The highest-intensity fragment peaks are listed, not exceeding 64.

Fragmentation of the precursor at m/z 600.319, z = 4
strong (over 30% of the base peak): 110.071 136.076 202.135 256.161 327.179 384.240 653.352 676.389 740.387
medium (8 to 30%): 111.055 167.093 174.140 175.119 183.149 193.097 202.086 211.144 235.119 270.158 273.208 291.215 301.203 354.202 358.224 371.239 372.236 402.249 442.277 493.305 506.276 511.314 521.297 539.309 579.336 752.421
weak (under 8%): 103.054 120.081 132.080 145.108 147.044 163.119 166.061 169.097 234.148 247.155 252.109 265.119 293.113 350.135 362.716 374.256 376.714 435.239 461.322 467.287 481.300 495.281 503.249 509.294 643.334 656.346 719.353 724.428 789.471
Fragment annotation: Imm-H = 110.071 | Imm-Y = 136.076 | y1 = 175.119 | int(PI-CO) = 183.149 | b1 = 202.135 | int(PI) = 211.144 | int(PH) = 235.119 | int(HN) = 252.109 | int(YE-CO) = 265.119 | b4^2+ = 270.158 | a2 = 273.208 | int(YE) = 293.113 | b2 = 301.203 | b5^2+ = 327.179 | int(YEG) = 350.135 | y3-CH4SO = 371.239 | a3 = 374.256 | b6^2+ = 376.714 | b3-H2O = 384.240 | b3 = 402.249 | y3 = 435.239 | y4-CH4SO = 442.277 | int(PIYE) = 503.249 | y4 = 506.276 | a4 = 511.314 | b4-H2O = 521.297 | b4 = 539.309 | y5-CH4SO = 579.336 | y5 = 643.334 | b5 = 653.352 | b11^2+ = 656.346 | y6-CH4SO = 676.389 | a6 = 724.428 | y6 = 740.387 | b6 = 752.421
Candidate: (+144.10)-GVTHNVPIYEGYALPHAIM(+15.99)R
Match probability: 0.99
Modifications: an iTRAQ 4-plex tag on the N-terminus and oxidation on M19
Molecular formula: C106[13C]3H168N29[15N]O29S
Calculated mass: 2397.2385 Da
Backbone bonds with an ion: 12 of 19
Precursor neutral mass: 2397.247 Da
Specificity: one end was not made by the enzyme

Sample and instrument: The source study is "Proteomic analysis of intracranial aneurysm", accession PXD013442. The sample was obtained from Homo sapiens. The digest was prepared with trypsin. Instrument: LTQ Orbitrap (fragmentation by HCD).